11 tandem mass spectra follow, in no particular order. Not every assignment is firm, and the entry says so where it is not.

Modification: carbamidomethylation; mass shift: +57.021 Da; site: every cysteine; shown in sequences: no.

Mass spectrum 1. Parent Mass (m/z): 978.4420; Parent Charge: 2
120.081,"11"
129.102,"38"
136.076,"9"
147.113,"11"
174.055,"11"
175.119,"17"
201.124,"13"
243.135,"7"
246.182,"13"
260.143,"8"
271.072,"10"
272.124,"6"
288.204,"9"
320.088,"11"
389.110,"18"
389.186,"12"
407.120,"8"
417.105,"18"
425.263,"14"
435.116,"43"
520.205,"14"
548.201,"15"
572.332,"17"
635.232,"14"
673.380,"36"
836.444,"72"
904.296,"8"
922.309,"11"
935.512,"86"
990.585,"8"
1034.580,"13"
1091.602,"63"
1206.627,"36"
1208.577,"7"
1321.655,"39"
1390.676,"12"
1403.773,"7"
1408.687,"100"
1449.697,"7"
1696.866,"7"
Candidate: not identified

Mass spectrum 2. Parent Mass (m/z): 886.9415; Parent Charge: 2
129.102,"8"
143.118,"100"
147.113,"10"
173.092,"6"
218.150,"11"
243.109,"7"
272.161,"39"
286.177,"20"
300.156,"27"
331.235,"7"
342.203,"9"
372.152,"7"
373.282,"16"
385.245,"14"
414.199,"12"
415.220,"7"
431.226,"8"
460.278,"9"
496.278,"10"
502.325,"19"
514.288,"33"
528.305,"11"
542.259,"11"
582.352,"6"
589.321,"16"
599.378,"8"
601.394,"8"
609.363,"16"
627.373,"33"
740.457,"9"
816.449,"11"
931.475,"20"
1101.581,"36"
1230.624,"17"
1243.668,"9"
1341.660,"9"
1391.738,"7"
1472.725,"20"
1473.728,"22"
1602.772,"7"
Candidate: no reliable match

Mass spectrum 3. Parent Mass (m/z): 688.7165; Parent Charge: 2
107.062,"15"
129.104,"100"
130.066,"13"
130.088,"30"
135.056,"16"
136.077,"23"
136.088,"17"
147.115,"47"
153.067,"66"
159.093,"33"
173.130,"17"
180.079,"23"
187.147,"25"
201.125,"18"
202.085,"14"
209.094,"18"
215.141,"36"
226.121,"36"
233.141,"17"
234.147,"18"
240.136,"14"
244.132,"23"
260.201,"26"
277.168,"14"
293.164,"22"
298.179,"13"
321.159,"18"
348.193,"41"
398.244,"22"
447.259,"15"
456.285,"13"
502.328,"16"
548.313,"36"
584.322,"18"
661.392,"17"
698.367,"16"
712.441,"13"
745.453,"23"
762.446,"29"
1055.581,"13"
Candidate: unassigned

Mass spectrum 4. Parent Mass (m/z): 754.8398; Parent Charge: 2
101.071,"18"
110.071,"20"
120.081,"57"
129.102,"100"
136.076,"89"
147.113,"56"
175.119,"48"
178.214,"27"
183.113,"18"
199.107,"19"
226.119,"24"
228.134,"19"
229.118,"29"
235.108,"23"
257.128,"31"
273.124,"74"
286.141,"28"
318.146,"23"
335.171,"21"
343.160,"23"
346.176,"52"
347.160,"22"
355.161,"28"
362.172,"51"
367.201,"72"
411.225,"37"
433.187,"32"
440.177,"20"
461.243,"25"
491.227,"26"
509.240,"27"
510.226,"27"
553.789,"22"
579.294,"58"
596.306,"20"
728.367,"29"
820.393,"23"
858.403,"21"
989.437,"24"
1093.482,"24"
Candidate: no peptide assigned

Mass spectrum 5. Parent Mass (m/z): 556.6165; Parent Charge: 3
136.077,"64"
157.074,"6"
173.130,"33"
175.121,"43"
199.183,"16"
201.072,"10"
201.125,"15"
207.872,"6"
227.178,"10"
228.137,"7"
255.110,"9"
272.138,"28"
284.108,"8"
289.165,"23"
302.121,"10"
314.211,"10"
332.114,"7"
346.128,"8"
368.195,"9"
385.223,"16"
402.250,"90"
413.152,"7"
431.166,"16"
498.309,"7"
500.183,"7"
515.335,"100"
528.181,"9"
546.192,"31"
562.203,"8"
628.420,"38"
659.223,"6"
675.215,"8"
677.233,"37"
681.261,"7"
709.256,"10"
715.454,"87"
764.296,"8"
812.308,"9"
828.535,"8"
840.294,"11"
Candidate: unassigned

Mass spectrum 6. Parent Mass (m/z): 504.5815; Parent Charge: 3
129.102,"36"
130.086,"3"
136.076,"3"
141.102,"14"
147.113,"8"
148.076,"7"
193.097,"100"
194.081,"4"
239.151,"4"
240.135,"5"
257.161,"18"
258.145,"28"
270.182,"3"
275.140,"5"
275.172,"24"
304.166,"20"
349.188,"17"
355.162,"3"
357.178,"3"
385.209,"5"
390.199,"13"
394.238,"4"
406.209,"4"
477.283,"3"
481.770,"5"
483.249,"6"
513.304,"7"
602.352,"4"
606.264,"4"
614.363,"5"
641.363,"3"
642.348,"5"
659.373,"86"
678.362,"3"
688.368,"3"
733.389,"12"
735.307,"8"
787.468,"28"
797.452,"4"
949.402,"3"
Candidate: not identified

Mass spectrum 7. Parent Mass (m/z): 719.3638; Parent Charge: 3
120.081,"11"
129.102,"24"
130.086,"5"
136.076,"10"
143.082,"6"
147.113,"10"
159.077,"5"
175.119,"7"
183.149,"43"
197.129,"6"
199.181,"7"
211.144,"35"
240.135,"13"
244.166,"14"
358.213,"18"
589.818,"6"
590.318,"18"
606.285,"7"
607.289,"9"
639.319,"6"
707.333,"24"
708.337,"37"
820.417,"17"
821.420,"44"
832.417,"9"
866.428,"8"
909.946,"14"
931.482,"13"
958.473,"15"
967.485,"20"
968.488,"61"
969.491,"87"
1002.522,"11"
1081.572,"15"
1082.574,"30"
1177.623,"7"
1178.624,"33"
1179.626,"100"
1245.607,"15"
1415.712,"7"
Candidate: no reliable match

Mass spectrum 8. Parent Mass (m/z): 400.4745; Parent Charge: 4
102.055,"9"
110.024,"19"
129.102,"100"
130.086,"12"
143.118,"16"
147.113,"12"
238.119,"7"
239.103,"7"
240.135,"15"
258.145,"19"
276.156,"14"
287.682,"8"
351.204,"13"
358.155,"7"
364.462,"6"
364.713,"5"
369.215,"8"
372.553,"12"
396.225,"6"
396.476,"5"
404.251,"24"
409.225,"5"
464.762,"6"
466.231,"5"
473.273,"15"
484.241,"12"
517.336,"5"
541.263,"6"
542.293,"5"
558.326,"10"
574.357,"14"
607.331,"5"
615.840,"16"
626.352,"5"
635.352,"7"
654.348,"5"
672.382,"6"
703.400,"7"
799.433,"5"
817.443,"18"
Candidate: IIS(+79.97)IELIYGIKEK (confidence 90%); else IISIELIY(+79.97)GIKEK (confidence 5%)
The site of the modification is ambiguous.
Matched peaks (first sequence): y1 at 147.113, y2 at 276.156, y3 at 404.251, y4 at 517.336, y5 at 574.357, y5++ at 287.682, y6++ at 369.215, y1-H2O at 129.102, y1-NH3 at 130.086, y2-H2O at 258.145, Imm-E at 102.055

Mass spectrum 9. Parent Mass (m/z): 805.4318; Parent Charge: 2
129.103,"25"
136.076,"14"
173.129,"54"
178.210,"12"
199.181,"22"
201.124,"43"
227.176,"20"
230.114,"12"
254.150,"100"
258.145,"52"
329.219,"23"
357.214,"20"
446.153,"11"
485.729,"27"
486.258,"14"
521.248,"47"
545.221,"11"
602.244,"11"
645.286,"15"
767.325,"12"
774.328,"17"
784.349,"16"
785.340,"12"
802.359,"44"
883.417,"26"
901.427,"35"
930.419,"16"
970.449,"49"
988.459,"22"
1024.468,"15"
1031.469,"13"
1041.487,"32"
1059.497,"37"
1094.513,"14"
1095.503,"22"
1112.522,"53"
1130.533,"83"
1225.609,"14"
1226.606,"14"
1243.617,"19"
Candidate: no confident match

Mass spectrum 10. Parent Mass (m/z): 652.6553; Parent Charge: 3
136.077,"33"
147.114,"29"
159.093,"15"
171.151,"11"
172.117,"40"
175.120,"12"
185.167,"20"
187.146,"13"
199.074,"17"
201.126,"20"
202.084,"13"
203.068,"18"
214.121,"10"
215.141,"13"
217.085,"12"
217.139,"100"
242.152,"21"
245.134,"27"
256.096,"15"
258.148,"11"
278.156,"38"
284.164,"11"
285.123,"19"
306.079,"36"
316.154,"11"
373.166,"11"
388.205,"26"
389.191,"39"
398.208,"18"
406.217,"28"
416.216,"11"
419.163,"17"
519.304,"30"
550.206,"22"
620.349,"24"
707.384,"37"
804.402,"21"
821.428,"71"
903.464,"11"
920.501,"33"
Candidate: not identified

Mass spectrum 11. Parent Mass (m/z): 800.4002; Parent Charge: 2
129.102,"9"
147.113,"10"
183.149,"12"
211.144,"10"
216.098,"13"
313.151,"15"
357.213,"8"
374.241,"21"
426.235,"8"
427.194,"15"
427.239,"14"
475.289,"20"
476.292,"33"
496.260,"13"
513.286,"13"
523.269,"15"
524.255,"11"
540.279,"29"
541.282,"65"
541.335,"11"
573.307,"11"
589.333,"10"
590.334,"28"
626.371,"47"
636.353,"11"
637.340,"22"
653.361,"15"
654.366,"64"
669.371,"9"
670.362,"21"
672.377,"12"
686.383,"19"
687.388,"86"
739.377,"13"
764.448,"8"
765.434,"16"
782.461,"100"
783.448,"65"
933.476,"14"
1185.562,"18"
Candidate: none found

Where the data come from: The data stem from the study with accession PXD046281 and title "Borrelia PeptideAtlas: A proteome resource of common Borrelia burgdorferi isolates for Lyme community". Organism: Borreliella burgdorferi.